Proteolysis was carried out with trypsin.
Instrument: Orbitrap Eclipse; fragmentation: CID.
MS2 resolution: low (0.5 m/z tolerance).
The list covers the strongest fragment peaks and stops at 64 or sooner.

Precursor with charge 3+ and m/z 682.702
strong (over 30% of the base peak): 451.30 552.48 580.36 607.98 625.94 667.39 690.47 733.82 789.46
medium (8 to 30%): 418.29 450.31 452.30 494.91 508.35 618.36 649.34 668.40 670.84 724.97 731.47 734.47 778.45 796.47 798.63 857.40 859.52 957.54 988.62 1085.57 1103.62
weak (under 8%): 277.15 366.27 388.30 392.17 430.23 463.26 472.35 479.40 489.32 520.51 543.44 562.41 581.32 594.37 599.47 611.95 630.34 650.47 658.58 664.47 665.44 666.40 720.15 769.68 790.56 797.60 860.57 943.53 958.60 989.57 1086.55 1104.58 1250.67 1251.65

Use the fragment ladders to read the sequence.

Given a precursor m/z of 682.702 and a charge of 3+, the neutral mass equals 2045.084 Da.

Starting from water plus a proton (19.018), the y series reads from the C-terminus:
y1 451.30: +432.28 = K(+304.21)
y2 580.36: +129.06 = E
y3 667.39: +87.03 = S
y4 796.47: +129.08 = E
y5 943.53: +147.06 = F
Subtract the last y ion from the whole peptide (MH+): 1102.56 = an open gap

Take a proton (1.007) as the start and read the b series from the N-terminus:
b1 418.29: +417.28 = L/I with the terminal +304.21
b2 489.32: +71.03 = A
b3 618.36: +129.04 = E
b4 731.47: +113.11 = L/I
b5 859.52: +128.05 = Q
b6 988.62: +129.10 = E
b7 1103.62: +115.00 = D
b8 1250.67: +147.05 = F

(tmtpro)-IAELQEDFESEK(tmtpro), calculated mass 2045.081 Da, is the peptide that was matched. The steps do not tell L from I, so the letters chosen there are not shown by the ladders.

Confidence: confident, 99%
Fragment annotation:
418.29: b1+
451.30: y1+
452.30: y1+ isotope
489.32: b2+
494.91: b6++
543.44: b7-H2O++
552.48: b7++
562.41: y2-H2O+
580.36: y2+
581.32: y2+ isotope
594.37: y7++
618.36: b3+
625.94: b8++
649.34: y3-H2O+ or y8-H2O++
667.39: y3+
668.40: y3+ isotope
690.47: b9++
724.97: b10-H2O++
731.47: b4+
733.82: b10++
778.45: y4-H2O+
789.46: b11-H2O++
796.47: y4+
797.60: y4+ isotope
798.63: b11++
859.52: b5+
860.57: b5+ isotope
943.53: y5+
988.62: b6+
989.57: b6+ isotope
1085.57: b7-H2O+
1103.62: b7+
1104.58: b7+ isotope
1250.67: b8+
1251.65: b8+ isotope